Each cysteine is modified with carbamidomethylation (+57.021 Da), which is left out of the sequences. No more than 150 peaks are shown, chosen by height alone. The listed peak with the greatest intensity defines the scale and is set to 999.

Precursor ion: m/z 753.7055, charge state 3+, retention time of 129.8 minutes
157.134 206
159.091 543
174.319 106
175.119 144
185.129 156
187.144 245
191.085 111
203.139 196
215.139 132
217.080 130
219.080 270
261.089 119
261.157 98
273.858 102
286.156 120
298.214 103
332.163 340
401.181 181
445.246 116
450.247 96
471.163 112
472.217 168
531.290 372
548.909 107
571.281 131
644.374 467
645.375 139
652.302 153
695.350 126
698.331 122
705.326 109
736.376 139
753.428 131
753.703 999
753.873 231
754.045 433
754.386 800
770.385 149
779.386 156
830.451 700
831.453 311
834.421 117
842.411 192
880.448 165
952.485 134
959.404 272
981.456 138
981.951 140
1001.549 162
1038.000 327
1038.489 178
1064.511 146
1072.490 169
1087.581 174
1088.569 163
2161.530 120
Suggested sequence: SMILWAPDEESGIWLEQVR (99%)
PTMs: none
Chemical formula: C102H155N25O31S
Monoisotopic mass: 2258.1042 Da
Error: -4.2 ppm
Share of listed intensity explained: 45%
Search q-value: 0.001
Interpreted peaks: 753.703 (precursor(3+)) | 830.451 (y6) | 159.091 (immonium W) | 644.374 (y5) | 754.045 (precursor(3+) iso1) | 531.290 (y4) | 332.163 (b3) | 831.453 (y6 iso1) | 219.080 (b2) | 1087.581 (y9) | 779.386 (y13(2+)) | 770.385 (y13-H2O(2+)) | 175.119 (y1) | 645.375 (y5 iso1) | 445.246 (b4) | 191.085 (a2)

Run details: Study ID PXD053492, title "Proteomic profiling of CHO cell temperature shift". The sample analysed here came from Cricetulus griseus. Experimental condition: strain: CHO-K1 (monoclonal antibody producing); material: cells; medium: SFM-II; treatment: 37 °C (no shift). The protein sample was treated with trypsin for digestion. Which instrument and fragmentation? Orbitrap Eclipse and HCD.